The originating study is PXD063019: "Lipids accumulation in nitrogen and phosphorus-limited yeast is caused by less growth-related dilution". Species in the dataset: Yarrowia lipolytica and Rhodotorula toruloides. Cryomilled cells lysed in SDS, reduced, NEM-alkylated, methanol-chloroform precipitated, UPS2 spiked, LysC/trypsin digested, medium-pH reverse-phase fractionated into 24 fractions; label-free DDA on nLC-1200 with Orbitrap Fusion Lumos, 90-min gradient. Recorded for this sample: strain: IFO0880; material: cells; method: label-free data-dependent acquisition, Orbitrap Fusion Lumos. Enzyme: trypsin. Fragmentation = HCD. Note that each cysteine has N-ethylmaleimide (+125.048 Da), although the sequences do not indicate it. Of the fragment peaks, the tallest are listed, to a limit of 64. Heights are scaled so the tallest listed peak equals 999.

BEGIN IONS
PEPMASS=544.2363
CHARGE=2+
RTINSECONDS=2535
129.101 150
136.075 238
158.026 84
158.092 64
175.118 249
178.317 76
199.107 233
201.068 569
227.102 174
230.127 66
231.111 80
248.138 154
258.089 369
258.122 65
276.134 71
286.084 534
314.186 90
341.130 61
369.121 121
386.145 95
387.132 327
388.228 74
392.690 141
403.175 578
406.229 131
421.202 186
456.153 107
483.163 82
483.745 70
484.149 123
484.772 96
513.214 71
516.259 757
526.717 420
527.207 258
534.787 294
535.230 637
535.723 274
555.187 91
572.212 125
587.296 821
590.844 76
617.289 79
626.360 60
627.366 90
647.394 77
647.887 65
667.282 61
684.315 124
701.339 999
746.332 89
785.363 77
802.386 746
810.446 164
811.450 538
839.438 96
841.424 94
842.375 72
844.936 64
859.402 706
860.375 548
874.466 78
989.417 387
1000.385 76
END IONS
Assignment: CGTNAICR
Match confidence: confident
PTMs: only the fixed ones | Calculated mass: 1086.4587 Da | Share of listed intensity explained: 61% | Backbone bonds with an ion: 7 of 7 | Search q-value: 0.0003 | Stretches of unproven order: none
Fragment assignments: 701.339: y5; 587.296: y4; 516.259: y3; 802.386: y6; 859.402: y7; 535.230: prec-H2O^2; 403.175: y2; 201.068: a1; 286.084: b2; 258.089: a2; 387.132: b3; 535.723: prec-NH3^2; 175.118: y1; 421.202: y7-H2O^2; 392.690: y6-H2O^2; 572.212: b5; 684.315: y5-NH3; 484.149: b4-NH3; 369.121: b3-H2O; 386.145: y2-NH3; 555.187: b5-NH3; 483.163: b4-H2O; 785.363: y6-NH3; 842.375: y7-NH3; 158.092: y1-NH3; 667.282: b6-H2O